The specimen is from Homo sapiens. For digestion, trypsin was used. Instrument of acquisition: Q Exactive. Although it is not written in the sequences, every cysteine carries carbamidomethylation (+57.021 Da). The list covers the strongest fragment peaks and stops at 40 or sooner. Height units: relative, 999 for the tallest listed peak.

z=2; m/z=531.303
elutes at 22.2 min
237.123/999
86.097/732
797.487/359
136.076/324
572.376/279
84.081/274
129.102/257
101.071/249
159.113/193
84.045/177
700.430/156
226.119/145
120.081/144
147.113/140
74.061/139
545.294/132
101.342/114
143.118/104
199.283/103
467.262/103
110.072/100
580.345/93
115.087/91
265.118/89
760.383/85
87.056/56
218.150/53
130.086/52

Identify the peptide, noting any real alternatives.
TYPQGLALAK - 0.99

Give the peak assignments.
74.061  a1
84.045  imm(Q-NH3)
84.081  imm(K-NH3)
86.097  imm(L/I)
101.071  imm(Q)
129.102  y1-H2O
130.086  y1-NH3
136.076  imm(Y)
147.113  y1
218.150  y2
226.119  internal-PQ
237.123  a2
265.118  b2
467.262  internal-PQGLA
572.376  y6
580.345  internal-PQGLAL
700.430  y7
797.487  y8

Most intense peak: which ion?
The peak at m/z 237.123 belongs to a2, i.e. the first 2 residues (TY), charge 1+, minus CO.

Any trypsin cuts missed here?
No missed sites.

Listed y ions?
y1, y2, y6, y7 and y8.

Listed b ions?
b2.